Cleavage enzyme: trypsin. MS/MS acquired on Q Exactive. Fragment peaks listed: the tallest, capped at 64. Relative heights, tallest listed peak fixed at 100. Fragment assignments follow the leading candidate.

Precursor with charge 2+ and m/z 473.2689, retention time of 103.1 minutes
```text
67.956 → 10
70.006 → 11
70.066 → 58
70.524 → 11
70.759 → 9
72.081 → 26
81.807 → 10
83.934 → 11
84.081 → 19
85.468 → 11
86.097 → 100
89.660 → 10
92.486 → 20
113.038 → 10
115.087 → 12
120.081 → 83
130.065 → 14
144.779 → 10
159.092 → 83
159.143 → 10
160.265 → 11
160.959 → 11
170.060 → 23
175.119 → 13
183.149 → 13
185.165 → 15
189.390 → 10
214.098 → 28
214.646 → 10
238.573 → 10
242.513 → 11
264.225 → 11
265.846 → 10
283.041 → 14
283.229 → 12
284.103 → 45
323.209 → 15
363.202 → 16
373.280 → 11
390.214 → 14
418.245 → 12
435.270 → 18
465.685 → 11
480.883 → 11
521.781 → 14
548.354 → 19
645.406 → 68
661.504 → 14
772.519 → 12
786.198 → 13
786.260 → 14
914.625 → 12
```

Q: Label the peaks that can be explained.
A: 175.119: y1 +R | 435.270: y3 +FI | 548.354: y4 +L | 645.406: y5 +P | 323.209: y5^2 | 418.245: y3-NH3 | 284.103: b2-NH3 | 70.066: Imm-P | 86.097: Imm-L/I | 120.081: Imm-F | 159.092: Imm-W

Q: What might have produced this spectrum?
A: WNPLFIR
ID confidence: 0.95

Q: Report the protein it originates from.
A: Elastase 2 like (LOC115584357, A0A671X6W7), residues 112 to 118.

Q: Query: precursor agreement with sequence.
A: Expected m/z 473.2689; deviation 0.0 ppm.